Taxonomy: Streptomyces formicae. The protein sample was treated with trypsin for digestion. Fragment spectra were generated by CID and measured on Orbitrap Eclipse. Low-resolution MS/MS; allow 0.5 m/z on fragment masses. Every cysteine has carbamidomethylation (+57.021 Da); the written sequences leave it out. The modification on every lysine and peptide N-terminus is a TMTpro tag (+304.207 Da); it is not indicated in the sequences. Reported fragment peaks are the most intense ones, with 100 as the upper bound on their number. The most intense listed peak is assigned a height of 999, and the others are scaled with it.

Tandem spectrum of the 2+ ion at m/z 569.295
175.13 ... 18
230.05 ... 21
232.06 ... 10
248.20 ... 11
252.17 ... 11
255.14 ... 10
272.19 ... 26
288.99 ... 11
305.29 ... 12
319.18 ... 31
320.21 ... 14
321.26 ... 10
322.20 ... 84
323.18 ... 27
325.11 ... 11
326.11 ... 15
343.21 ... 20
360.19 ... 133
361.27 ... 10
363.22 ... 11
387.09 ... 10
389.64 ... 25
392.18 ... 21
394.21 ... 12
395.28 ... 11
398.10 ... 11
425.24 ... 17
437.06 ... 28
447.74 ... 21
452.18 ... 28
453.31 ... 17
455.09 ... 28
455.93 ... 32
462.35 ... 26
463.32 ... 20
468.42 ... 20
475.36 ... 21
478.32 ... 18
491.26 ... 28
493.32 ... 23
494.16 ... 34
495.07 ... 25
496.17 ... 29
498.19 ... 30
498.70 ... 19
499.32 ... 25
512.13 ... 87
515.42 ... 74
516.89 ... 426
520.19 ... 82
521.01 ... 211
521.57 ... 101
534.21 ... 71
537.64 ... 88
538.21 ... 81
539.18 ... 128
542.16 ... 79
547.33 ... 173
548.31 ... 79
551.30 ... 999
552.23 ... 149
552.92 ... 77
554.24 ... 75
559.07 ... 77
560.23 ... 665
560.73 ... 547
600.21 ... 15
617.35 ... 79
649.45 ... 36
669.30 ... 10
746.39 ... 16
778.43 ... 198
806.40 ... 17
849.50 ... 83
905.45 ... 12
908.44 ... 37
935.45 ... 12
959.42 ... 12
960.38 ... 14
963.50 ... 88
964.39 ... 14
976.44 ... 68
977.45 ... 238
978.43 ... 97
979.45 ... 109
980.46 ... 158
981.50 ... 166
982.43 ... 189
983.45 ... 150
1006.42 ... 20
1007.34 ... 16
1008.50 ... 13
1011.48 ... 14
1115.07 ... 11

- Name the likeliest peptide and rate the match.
  SEQEANR
Conf.: 0.99

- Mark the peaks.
  y2-NH3 272.19
y3 360.19
y3 M+1 361.27
b1 392.18
a2 493.32
precursor-H2O²⁺ 560.23
y5 617.35
b3 649.45
b4 778.43
b5 849.50
b6 963.50
b6 M+1 964.39

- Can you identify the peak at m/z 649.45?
  At m/z 649.45 the ion is b3, which denotes the first 3 residues (SEQ), charge 1+.

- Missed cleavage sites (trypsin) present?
  Zero.

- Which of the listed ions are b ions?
  b1, b3, b4, b5 and b6.